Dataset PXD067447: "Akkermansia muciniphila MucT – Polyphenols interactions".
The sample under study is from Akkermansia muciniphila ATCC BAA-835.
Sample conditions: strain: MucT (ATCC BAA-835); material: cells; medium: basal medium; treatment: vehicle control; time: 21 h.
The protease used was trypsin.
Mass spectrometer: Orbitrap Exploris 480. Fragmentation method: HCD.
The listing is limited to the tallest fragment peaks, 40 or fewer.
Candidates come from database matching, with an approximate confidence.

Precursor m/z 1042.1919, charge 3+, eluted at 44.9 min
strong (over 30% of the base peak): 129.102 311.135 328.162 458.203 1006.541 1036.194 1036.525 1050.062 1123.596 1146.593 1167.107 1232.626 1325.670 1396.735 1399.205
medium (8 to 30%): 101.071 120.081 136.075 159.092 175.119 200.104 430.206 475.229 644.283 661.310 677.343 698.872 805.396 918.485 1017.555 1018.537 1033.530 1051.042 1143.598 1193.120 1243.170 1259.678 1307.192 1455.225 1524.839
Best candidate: QAQFWMSFSPNYLKHLEVLQNVGMTR - secure
Mods: none
Calculated mass: 3123.5423 Da
Explained intensity: 86%
Cleavages seen: 17 of 25
Source protein: Saccharopine dehydrogenase (Amuc_0148, B2ULU8)
Observed mass: 3123.554 Da
Order not shown by the fragments: Q1-A2, P10-L13, N21-T25
Annotated peaks: 101.071 = a1, 120.081 = immonium F, 136.075 = immonium Y, 159.092 = immonium W, 175.119 = y1, 200.104 = b2, 311.135 = b3-NH3, 328.162 = b3, 458.203 = b4-NH3, 475.229 = b4, 644.283 = b5-NH3, 661.310 = b5, 677.343 = y6, 698.872 = y12^2, 805.396 = y7, 918.485 = y8, 1006.541 = y17^2, 1017.555 = y9, 1036.194 = precursor-H2O^3, 1036.525 = precursor-NH3^3, 1050.062 = y18^2, 1123.596 = y19^2, 1146.593 = y10, 1167.107 = y20^2, 1232.626 = y21^2, 1259.678 = y11, 1325.670 = y22^2, 1396.735 = y12, 1399.205 = y23^2, 1524.839 = y13